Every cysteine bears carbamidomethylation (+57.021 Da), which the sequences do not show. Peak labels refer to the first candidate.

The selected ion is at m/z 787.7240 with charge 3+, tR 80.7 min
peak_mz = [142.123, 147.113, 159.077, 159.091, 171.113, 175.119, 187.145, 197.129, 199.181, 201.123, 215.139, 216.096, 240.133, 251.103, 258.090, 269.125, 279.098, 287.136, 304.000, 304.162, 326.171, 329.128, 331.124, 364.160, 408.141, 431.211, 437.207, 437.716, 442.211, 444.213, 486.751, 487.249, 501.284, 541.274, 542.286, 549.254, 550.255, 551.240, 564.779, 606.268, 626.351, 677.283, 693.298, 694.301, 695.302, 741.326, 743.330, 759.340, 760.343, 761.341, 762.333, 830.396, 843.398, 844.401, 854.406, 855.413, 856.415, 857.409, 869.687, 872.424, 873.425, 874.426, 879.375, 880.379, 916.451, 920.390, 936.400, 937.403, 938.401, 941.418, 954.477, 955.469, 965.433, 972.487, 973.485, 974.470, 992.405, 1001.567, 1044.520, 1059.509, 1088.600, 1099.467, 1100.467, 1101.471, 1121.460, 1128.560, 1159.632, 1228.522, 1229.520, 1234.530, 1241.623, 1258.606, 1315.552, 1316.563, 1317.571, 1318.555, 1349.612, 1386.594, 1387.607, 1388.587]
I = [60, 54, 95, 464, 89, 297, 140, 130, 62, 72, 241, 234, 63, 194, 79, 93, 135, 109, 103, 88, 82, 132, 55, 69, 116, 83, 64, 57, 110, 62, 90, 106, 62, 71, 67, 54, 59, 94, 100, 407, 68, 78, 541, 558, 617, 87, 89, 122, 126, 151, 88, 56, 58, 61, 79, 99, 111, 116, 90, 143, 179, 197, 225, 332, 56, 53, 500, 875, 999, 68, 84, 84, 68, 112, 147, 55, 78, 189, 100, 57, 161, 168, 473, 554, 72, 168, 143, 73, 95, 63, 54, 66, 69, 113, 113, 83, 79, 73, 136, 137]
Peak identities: 147.113 y1+ +K; 1001.567 y10+; 501.284 y10++; 1088.600 y11+ +S; 1159.632 y12+ +A; 279.098 b2+ +DY; 408.141 b3+ +E; 992.405 b8+; 201.123 y2-NH3+; 251.103 a2+
Proposed peptide: DYEVENQNPLASPTNTLLGSAK, 90%
Mods: none
Molecular formula: C101H161N27O38
Theoretical neutral mass: 2360.1496 Da
Matched intensity: 8%
Backbone bonds with an ion: 7 of 21
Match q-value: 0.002
Protein's organism: Bos taurus
Order not fixed by the main ion series: D1-Y2, V4-N8, P9-L10, P13-A21

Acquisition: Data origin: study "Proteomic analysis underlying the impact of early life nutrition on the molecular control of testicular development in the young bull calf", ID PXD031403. The biological source of the sample is Bos taurus. Holstein bull calves were fed a high or moderate plane of nutrition for the first 12 weeks of life. Testes parenchyma proteomes were compared to see how early life nutrition affects testicular development. The sample: material: testes parenchyma. Protease: trypsin. Instrument: Q Exactive; fragmentation: HCD.